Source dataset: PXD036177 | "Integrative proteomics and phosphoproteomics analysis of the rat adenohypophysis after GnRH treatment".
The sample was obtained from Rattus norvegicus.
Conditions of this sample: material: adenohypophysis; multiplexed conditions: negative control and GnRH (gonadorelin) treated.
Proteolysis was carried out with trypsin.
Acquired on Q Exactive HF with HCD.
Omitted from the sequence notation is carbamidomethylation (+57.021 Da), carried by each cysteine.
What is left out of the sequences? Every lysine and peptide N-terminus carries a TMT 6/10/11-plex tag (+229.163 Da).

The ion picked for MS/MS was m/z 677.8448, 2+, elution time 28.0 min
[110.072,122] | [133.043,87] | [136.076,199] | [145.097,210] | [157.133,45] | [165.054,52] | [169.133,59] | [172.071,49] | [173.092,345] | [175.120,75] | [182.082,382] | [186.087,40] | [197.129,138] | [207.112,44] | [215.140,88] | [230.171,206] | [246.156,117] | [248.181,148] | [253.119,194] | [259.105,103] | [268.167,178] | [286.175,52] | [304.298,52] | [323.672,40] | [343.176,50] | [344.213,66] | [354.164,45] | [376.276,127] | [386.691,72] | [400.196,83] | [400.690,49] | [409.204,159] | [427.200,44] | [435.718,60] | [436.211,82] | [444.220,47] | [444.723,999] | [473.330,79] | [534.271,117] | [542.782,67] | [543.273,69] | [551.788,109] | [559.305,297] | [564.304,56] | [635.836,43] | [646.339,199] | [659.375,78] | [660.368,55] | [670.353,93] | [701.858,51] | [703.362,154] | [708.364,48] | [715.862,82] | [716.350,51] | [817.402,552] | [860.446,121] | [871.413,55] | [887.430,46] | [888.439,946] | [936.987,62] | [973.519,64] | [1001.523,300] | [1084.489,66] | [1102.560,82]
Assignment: NSQSGNALTAY
Confidence: near certain
Molecular formula: C54[13C]4H92N15[15N]O21 | Theoretical neutral mass: 1353.6727 Da | Error: +1.7 ppm | Protein match: Protein FAM210A (Fam210a, Q5XIJ4) | Protein's organism: Rattus norvegicus | Observed mass: 1353.675 Da | Order not fixed by the main ion series: S2-Q3
Assignments:
[110.072,122] = ? | [133.043,87] = ? | [136.076,199] = Imm-Y | [145.097,210] = ? | [157.133,45] = ? | [165.054,52] = ? | [169.133,59] = ? | [172.071,49] = ? | [173.092,345] = ? | [175.120,75] = ? | [182.082,382] = y1 | [186.087,40] = ? | [197.129,138] = ? | [207.112,44] = ? | [215.140,88] = ? | [230.171,206] = tag ion | [246.156,117] = ? | [248.181,148] = ? | [253.119,194] = y2 | [259.105,103] = int(SGN) | [268.167,178] = int(ALT-H2O) | [286.175,52] = int(ALT) | [304.298,52] = ? | [323.672,40] = ? | [343.176,50] = ? | [344.213,66] = b1 | [354.164,45] = y3 | [376.276,127] = ? | [386.691,72] = ? | [400.196,83] = ? | [400.690,49] = ? | [409.204,159] = ? | [427.200,44] = ? | [435.718,60] = ? | [436.211,82] = ? | [444.220,47] = ? | [444.723,999] = ? | [473.330,79] = ? | [534.271,117] = ? | [542.782,67] = ? | [543.273,69] = ? | [551.788,109] = ? | [559.305,297] = b3 | [564.304,56] = ? | [635.836,43] = ? | [646.339,199] = b4 | [659.375,78] = ? | [660.368,55] = ? | [670.353,93] = ? | [701.858,51] = ? | [703.362,154] = b5 | [708.364,48] = ? | [715.862,82] = ? | [716.350,51] = ? | [817.402,552] = b6 | [860.446,121] = a7 | [871.413,55] = b7-NH3 | [887.430,46] = ? | [888.439,946] = b7 | [936.987,62] = ? | [973.519,64] = ? | [1001.523,300] = b8 | [1084.489,66] = ? | [1102.560,82] = ?